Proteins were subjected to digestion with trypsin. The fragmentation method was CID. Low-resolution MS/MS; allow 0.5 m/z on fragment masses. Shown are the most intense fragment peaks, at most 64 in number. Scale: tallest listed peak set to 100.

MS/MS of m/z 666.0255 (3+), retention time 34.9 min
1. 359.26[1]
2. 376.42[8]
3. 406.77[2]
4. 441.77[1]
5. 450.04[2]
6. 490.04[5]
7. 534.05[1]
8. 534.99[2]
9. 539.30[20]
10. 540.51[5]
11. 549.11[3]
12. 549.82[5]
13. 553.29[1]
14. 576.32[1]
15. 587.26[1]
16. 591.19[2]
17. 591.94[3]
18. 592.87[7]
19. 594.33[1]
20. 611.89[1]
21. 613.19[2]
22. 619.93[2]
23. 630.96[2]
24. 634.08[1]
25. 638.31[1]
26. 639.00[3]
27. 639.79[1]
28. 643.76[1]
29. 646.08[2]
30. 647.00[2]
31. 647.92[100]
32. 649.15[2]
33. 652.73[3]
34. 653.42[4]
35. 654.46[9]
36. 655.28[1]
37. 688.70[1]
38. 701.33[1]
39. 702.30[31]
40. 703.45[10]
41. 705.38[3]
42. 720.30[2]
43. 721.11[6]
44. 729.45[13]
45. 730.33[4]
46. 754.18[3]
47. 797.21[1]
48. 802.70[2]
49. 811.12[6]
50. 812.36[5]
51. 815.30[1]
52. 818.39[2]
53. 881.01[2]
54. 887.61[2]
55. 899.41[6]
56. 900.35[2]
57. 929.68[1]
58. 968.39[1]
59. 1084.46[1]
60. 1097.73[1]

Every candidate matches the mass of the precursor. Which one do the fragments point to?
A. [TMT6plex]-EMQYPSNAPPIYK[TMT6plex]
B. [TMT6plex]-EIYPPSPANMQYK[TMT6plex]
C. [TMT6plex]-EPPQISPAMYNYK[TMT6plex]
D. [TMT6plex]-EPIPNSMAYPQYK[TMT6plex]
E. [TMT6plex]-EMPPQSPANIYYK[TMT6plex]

[TMT6plex]-EMPPQSPANIYYK[TMT6plex], candidate E.

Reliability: very high, 99%
Fragment assignments: 376.42 y1, 539.30 y2, 702.30 y3, 592.87 y8(2+), 705.38 y10(2+), 899.41 b6, 647.92 b10(2+), 729.45 b11(2+), 720.30 b11-H2O(2+), 703.45 y3 13C, 900.35 b6 13C